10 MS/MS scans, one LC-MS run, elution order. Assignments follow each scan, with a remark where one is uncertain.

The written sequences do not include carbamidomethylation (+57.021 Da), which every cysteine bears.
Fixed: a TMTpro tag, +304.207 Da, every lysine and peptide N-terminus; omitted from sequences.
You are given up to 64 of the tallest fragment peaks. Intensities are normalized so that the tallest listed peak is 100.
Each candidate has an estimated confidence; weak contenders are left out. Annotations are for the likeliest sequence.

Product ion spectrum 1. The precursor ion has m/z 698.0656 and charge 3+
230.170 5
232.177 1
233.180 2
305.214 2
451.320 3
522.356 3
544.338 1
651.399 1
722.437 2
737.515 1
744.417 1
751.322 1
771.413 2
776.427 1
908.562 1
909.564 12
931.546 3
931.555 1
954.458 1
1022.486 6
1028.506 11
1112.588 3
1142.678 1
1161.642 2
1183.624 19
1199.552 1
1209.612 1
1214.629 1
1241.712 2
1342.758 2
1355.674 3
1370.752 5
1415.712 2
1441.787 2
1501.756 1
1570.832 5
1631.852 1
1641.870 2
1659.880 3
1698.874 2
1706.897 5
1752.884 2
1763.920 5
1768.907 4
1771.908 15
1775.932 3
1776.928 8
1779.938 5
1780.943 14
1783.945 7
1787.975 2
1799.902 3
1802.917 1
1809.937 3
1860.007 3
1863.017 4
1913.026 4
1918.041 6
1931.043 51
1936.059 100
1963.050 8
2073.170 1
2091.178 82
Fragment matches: no assignments
ID: not identified

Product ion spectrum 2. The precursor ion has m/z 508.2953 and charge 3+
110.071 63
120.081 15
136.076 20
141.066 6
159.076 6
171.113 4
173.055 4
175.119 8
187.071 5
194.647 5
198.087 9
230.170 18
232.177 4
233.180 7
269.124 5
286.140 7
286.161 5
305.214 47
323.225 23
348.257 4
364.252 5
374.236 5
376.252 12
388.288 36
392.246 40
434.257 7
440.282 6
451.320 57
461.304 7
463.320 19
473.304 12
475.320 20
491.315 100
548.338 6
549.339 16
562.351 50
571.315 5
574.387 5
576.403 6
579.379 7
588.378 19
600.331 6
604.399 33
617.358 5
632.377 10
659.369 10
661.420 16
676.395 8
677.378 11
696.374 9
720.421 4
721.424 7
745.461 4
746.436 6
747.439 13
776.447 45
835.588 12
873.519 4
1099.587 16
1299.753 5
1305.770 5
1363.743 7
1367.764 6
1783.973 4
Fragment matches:
mz,ion
451.320,y1
579.379,y2
676.395,y3
747.439,y4
392.246,b1
491.315,b2
604.399,b3
661.420,b4
776.447,b5
562.351,y2-NH3
659.369,y3-NH3
473.304,b2-H2O
364.252,a1
463.320,a2
576.403,a3
159.076,internal DA-CO
171.113,internal LG
173.055,internal GD
187.071,internal DA
286.140,internal LGD
305.214,intact tag
ID: SVLGDAD[Dehydrated]QK (probable)
Explained intensity: 52% | Cleavages seen: 8 of 8

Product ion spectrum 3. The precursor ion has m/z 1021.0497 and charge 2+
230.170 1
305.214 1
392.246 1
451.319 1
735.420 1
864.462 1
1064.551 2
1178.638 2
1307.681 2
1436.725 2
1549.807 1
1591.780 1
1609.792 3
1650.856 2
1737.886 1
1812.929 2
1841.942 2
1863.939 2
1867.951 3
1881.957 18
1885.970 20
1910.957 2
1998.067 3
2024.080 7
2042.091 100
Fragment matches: no assignments
ID: no confident match

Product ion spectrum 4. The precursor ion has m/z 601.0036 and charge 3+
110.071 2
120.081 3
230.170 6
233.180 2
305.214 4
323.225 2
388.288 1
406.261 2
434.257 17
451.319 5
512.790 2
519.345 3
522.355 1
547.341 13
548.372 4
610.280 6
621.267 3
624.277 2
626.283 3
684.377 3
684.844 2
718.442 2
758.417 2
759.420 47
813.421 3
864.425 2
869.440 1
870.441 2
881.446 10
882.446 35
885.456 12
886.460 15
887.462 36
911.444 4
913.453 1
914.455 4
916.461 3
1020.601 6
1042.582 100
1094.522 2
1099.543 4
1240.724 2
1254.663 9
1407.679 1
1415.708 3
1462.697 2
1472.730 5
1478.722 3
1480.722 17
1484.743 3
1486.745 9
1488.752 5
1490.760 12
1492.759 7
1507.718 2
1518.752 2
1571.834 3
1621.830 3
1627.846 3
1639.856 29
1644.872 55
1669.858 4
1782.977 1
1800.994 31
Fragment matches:
mz,ion
451.319,y1
522.355,y2
1020.601,y7
1254.663,y9
684.377,y10 2+
434.257,b1
547.341,b2
406.261,a1
519.345,a2
1800.994,p
305.214,intact tag
ID: EIPDPSSINAK plus a sodium ion in place of a proton (+21.982 Da), site not determined (uncertain)

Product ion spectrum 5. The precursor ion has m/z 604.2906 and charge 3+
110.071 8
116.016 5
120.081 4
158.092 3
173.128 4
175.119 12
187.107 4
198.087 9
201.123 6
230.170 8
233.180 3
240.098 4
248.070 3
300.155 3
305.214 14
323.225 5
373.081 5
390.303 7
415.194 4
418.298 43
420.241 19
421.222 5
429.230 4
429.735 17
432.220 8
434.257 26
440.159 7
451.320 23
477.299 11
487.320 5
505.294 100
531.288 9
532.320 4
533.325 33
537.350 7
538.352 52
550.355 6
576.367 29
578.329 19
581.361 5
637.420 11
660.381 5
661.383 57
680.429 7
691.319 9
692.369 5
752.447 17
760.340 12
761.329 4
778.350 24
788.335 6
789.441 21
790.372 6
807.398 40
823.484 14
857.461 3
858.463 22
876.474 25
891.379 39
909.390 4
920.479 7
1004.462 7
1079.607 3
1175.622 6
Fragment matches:
mz,ion
175.119,y1
432.220,y3
531.288,y4
691.319,y5
760.340,y6
891.379,y7
1004.462,y8
418.298,b1
578.329,b2
692.369,b3
807.398,b4
920.479,b5
158.092,y1-NH3
415.194,y3-NH3
790.372,b4-NH3
390.303,a1
305.214,intact tag
ID: LCNDLMS[Dehydrated]CVQER (outside chance)

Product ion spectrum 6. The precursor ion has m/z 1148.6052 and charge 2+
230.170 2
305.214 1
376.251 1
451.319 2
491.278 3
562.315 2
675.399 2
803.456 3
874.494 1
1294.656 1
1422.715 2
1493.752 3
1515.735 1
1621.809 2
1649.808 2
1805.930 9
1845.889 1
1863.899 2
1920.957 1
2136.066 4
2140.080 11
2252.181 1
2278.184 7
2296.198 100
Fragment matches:
mz,ion
451.319,y1
1294.656,y9
1422.715,y11
1493.752,y12
1621.809,y13
1805.930,y15
1920.957,y16
376.251,b1
491.278,b2
562.315,b3
675.399,b4
803.456,b5
874.494,b6
1515.735,b12
1845.889,b16
2296.198,p
305.214,intact tag
ID: ADALQAGASQFETSAAK plus a sodium ion in place of a proton (+21.982 Da), site not determined (probable)

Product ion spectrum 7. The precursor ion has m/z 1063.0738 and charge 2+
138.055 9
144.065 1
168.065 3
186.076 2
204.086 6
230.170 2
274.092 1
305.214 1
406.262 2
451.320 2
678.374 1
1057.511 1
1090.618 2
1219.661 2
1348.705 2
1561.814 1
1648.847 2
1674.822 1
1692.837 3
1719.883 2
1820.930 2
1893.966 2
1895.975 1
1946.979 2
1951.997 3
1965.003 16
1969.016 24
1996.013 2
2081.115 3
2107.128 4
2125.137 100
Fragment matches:
mz,ion
451.320,y1
1219.661,y8
1348.705,y9
1561.814,y11
1648.847,y12
1719.883,y13
406.262,b1
678.374,b4
1057.511,b7
1674.822,b13
2125.137,p
305.214,intact tag
ID: TASNVEEAFINTAK with a sodium ion in place of a proton (+21.982 Da) (unlocalised) (uncertain)

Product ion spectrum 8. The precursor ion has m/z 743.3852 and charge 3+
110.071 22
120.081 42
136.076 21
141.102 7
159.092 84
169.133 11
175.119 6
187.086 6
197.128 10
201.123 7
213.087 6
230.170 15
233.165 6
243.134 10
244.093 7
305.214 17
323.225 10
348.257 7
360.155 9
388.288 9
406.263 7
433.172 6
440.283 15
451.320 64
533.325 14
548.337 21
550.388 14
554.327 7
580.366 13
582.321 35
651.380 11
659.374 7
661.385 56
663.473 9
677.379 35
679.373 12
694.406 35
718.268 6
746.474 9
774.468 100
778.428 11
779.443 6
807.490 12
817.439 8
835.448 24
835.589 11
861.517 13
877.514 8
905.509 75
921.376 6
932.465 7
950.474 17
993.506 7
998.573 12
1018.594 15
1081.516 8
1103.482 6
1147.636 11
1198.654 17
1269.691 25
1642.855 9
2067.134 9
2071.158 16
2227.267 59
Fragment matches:
mz,ion
451.320,y1
548.337,y2
677.379,y3
778.428,y4
835.448,y5
950.474,y6
1081.516,y7
533.325,b2
661.385,b3
774.468,b4
905.509,b5
1018.594,b6
1147.636,b7
659.374,y3-H2O
817.439,y5-H2O
932.465,y6-H2O
746.474,a4
877.514,a5
305.214,intact tag
ID: IDQLMIEMDGTEN[Ammonia-loss]K (favoured)

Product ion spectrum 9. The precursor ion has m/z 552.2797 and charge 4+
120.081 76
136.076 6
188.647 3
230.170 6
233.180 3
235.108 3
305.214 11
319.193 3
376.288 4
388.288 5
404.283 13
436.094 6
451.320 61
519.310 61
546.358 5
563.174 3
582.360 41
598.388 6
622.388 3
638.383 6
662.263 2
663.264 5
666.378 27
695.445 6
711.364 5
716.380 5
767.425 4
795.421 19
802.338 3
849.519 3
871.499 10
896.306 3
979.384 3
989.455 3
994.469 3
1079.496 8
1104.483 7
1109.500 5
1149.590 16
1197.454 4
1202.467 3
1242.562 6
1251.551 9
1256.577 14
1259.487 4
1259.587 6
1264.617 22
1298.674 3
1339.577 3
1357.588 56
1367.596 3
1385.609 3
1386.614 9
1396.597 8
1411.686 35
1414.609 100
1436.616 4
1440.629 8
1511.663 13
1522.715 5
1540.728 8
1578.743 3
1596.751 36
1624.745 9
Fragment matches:
mz,ion
451.320,y1
582.360,y2
695.445,y3
849.519,y5
1149.590,y7
1264.617,y8
1411.686,y9
1540.728,y10
404.283,b1
519.310,b2
666.378,b3
795.421,b4
1357.588,b8
1414.609,b9
1511.663,b10
1624.745,b11
1522.715,y10-H2O
1339.577,b8-H2O
1396.597,b9-H2O
376.288,a1
638.383,a3
767.425,a4
1386.614,a9
1596.751,a11
563.174,internal FDYD[Cation:Na]
120.081,immonium F
136.076,immonium Y
305.214,intact tag
ID: VDFEFDYDGPLMK with a sodium ion in place of a proton (+21.982 Da); the site is not settled (probable)

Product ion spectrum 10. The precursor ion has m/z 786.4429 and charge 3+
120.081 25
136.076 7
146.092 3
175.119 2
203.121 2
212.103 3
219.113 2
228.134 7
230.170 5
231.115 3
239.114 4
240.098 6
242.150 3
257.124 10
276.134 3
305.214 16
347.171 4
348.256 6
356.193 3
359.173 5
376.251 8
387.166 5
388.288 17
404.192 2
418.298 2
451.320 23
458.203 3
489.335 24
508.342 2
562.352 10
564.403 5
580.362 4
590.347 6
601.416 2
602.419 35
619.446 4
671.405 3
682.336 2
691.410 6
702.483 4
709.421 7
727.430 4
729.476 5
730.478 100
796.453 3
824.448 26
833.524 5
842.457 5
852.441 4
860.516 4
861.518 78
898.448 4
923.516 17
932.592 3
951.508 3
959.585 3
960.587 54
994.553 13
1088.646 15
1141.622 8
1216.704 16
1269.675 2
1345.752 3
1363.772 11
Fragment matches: no assignments
ID: unknown

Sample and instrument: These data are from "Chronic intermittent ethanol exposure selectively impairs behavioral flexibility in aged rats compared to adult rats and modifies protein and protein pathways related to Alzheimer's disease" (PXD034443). The specimen is from Rattus norvegicus. Experimental condition: material: hippocampus; time: young adult (8 weeks old at start); tmt mix: ethanol gavage and water gavage rats; fraction: 24. Cleavage enzyme: trypsin. These spectra were measured on Q Exactive HF.